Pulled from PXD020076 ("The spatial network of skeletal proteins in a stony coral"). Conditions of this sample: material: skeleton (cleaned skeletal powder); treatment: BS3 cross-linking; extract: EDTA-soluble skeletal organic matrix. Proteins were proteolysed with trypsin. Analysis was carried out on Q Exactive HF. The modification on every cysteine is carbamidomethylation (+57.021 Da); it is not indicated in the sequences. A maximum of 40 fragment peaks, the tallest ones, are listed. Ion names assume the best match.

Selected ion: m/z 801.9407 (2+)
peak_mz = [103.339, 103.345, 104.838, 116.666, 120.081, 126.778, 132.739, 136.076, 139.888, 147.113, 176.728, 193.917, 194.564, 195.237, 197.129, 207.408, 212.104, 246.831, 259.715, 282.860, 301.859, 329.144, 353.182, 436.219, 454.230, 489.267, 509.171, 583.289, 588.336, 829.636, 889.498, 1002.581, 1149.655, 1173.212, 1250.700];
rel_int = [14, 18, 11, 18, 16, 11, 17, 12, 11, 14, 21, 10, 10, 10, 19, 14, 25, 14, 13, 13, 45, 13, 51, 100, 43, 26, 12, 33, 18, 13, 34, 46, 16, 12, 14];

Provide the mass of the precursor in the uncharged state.
It is 1601.867 Da, since (m/z − 1.00728) × 2 gives that value.

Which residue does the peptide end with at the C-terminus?
Lysine, K.

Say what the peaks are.
147.11 (y1 +K), 489.27 (y4 +DNI), 588.34 (y5 +V), 889.50 (y8 +STL), 1002.58 (y9 +L), 1149.66 (y10 +F), 1250.70 (y11 +T), 353.18 (b3 +(-17.03)-QLQ), 454.23 (b4 +T), 436.22 (b4-18), 583.29 (b5-18), 197.13 (a2), 329.14 (VDN internal), 120.08 (Imm-F)

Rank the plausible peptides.
1. (-17.03)-QLQTFLSTLVDNIK [almost certain]

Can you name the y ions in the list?
y1, y4, y5, y8, y9, y10 and y11.